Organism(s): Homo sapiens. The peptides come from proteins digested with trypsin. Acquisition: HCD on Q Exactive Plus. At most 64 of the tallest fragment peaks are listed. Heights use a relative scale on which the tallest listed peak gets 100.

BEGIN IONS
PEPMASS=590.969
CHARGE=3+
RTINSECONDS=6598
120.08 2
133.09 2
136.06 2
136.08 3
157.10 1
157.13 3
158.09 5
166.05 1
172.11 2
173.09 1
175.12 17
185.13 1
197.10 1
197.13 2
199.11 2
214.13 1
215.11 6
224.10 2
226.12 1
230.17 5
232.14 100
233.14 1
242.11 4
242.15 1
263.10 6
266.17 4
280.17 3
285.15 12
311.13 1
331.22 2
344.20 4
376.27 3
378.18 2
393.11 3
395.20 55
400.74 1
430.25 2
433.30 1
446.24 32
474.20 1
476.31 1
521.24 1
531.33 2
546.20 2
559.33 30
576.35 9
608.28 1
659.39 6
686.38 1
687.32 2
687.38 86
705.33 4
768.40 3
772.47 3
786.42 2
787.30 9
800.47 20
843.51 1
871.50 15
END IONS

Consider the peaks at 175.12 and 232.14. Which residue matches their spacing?
With a residue mass of 57.02, glycine (G) matches the gap of 57.02.

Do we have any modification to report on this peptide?
Yes. Modification(s): a TMT 6/10/11-plex tag on the N-terminus and trioxidation on C11.

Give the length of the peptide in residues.
A total of 14 residues.

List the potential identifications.
(tmt)-TDIQIALPSGC(triox)YGR (strong)

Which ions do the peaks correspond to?
immonium Y 136.08 | int. IA-CO 157.13 | y1-NH3+ 158.09 | y1+ 175.12 | int. IA 185.13 | y2-H2O+ 214.13 | y2-NH3+ 215.11 | int. PSG-H2O 224.10 | cleaved tag 230.17 | y2+ 232.14 | int. PSG 242.11 | int. IQ 242.15 | b1+ 331.22 | y3-NH3+ 378.18 | int. PSGC(triox) 393.11 | y3+ 395.20 | b2+ 446.24 | a3+ 531.33 | y4+ 546.20 | b3+ 559.33 | a4+ 659.39 | b4+ 687.38 | a5+ 772.47 | y7+ 787.30 | b5+ 800.47 | a6+ 843.51 | b6+ 871.50

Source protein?
Deoxyuridine 5'-triphosphate nucleotidohydrolase, mitochondrial (DUT, P33316), residues 156 to 169.

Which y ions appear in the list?
y1, y2, y3, y4 and y7.

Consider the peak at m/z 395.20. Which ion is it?
The signal at m/z 395.20 is annotated y3+: the last 3 residues (YGR), charge 1+.

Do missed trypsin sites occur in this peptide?
No missed sites.